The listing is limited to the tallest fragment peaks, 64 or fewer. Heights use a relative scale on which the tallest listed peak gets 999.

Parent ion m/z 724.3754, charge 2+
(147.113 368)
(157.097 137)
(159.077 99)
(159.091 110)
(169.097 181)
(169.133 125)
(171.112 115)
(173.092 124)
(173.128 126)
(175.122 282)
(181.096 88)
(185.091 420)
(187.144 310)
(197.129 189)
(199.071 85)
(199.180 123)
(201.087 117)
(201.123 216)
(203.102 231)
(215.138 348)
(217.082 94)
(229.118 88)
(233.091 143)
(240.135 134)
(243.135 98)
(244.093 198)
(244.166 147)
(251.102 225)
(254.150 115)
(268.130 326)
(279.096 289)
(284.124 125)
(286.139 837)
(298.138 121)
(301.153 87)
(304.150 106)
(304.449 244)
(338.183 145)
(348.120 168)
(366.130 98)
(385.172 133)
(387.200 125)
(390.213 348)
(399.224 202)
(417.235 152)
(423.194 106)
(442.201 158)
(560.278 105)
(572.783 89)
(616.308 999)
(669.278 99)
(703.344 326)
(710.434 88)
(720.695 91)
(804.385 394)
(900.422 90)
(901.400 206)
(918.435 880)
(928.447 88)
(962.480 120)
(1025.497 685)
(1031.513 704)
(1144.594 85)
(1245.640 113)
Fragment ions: 147.113 = y1 +K | 390.213 = y3 +GW | 616.308 = y5 +PE | 703.344 = y6 +S | 804.385 = y7 +T | 918.435 = y8 +N | 1031.513 = y9 +L | 1144.594 = y10 +L | 1245.640 = y11 +T | 203.102 = b2 +TT | 304.150 = b3 +T | 417.235 = b4 +L | 900.422 = y8-H2O | 901.400 = y8-NH3 | 185.091 = b2-H2O | 286.139 = b3-H2O | 399.224 = b4-H2O | 187.144 = internal TL-CO | 197.129 = internal TL-H2O | 215.138 = internal TL | 284.124 = internal PEG | 159.091 = Imm-W
Proposed sequence: TTTLLNTSPEGWK
How sure: 99%
Runners-up: none in contention
Modified residues: none
Mass error: +0.5 ppm
Share of listed intensity explained: 54%
Neutral mass: 1446.736 Da

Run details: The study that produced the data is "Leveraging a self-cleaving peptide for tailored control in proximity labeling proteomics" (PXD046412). Origin (species): Homo sapiens. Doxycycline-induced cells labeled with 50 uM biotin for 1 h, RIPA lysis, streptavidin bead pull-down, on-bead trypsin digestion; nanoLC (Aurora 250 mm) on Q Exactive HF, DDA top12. Sample conditions: material: cells; extract: streptavidin pull-down of biotinylated proteins. Peptides were generated by digestion with trypsin. Analysis was carried out on Q Exactive HF. Note that fragments of known charge are reported as if singly charged.